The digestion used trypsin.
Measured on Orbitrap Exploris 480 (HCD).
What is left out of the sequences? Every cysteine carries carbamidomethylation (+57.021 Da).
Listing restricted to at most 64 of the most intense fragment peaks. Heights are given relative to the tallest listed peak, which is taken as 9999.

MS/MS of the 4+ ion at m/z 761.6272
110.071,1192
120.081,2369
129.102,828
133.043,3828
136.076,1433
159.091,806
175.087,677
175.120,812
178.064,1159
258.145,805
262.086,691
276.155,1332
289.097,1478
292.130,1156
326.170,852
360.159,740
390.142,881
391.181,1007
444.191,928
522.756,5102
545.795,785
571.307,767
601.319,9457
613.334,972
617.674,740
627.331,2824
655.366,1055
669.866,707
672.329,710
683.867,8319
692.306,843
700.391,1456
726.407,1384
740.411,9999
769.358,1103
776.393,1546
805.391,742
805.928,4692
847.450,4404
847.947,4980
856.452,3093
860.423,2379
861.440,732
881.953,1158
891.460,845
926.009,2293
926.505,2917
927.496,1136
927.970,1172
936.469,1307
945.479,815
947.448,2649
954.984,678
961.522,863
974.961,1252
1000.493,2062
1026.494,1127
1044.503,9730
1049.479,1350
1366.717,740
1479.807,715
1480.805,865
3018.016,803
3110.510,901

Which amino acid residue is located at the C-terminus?
Lysine, i.e. K.

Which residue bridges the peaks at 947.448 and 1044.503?
The gap is 97.055, which matches proline (P), residue mass 97.053.

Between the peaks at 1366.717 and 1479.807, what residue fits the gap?
The match is leucine or isoleucine (L/I): gap 113.090, residue mass 113.084.

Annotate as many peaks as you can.
110.07 [immonium H], 129.10 [y1-H2O], 133.04 [immonium C(cam)], 136.08 [immonium Y], 258.15 [y2-H2O], 262.09 [internal TC], 276.16 [y2], 289.10 [internal CQ], 292.13 [b2], 326.17 [internal PLD], 390.14 [internal TCQ], 391.18 [y3], 444.19 [internal PSCV], 522.76 [y9++], 545.80 [b9++], 571.31 [b14+++], 601.32 [y5], 627.33 [b10++], 655.37 [b5], 683.87 [b11++], 700.39 [y6], 740.41 [b12++], 805.93 [b13++], 847.45 [b14-H2O++], 847.95 [b14-NH3++], 856.45 [b14++], 860.42 [y7], 927.97 [b15-NH3++], 936.47 [b15++], 947.45 [y8], 1000.49 [b16++], 1026.49 [y9-H2O], 1044.50 [y9], 1366.72 [b11], 1479.81 [b12], 1480.81 [b12 M+1]

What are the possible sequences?
YQIHLGLQHYLIMTCQPSCVPLDEK
Confidence: near certain
Competing matches: none close